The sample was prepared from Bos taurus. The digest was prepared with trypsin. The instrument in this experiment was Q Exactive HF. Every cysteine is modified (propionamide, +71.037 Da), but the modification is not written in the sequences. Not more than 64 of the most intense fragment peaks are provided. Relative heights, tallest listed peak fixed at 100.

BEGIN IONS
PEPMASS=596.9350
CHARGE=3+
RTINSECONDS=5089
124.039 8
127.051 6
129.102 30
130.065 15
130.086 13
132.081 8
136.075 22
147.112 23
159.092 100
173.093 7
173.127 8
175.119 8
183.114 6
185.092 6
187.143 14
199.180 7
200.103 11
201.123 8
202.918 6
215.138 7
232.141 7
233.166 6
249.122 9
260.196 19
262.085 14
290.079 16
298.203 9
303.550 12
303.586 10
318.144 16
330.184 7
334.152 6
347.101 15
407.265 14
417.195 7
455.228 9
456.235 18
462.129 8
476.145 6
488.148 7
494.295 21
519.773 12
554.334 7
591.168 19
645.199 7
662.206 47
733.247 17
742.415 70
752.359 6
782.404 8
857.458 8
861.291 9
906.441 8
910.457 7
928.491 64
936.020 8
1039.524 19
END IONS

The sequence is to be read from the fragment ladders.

Precursor m/z = 596.9350, charge = 3+, neutral mass = 1787.783 Da.

y series, reading in from the C-terminus, initial value water plus a proton (19.018):
y1 147.112: +128.094 = K
y2 260.196: +113.084 = L/I
y3 407.265: +147.069 = F
y4 494.295: +87.030 = S
y6 742.415: +248.120 = a mass that would fit F + T
y7 928.491: +186.076 = W
Delta (MH+ - last y): 860.30 = a stretch that the mass alone does not identify

In the b series, reading runs from the N-terminus and begins at a proton (1.007):
b2 290.079: +289.072 = a mass that would fit C(+71.04) + D
b3 347.101: +57.022 = G
b4 462.129: +115.028 = D
b5 591.168: +129.039 = E
b6 662.206: +71.038 = A
b7 733.247: +71.041 = A
b8 861.291: +128.044 = Q

The steps fix (289.072 Da)GDEAAQW(248.120 Da)SFLK, where a mass stands for residues that they leave open. L stands for leucine or isoleucine, which have the same mass.

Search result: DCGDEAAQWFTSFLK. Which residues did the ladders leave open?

Gap 289.072 -> DC(pam) (289.073)
Gap 248.120 -> FT (248.116)
Whole peptide: calculated 1787.782 Da, measured 1787.783.

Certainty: 99%
Annotated peaks:
159.092: immonium W
742.415: y6+
928.491: y7+
662.206: b6+
129.102: y1-H2O+
147.112: y1+
494.295: y4+
591.168: b5+
260.196: y2+
1039.524: y8-NH3+
456.235: y7-NH3++
733.247: b7+
290.079: b2+
347.101: b3+
407.265: y3+
262.085: a2+
130.086: y1-NH3+
519.773: y8-H2O++
200.103: int AQ
861.291: b8+
249.122: int FT
462.129: b4+
334.152: int WF
476.145: int CGDE